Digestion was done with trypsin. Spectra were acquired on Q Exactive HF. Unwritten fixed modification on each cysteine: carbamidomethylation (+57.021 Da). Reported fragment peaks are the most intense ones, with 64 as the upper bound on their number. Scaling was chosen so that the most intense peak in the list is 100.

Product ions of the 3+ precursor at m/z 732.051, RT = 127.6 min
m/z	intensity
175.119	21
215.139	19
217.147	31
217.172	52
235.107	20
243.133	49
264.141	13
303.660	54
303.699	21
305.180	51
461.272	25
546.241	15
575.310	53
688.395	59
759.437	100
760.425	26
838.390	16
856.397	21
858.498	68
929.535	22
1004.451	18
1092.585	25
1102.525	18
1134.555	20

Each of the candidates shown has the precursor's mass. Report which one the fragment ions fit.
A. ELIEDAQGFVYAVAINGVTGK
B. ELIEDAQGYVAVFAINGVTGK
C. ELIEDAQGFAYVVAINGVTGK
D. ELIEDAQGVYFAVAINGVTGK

A, peptide ELIEDAQGFVYAVAINGVTGK.

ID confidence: high
Matched peaks: 215.139 = a2, 235.107 = internal-YA, 243.133 = b2, 305.180 = y3, 461.272 = y5, 575.310 = y6, 688.395 = y7, 759.437 = y8, 838.390 = b8-H2O, 856.397 = b8, 858.498 = y9, 929.535 = y10, 1092.585 = y11, 1102.525 = b10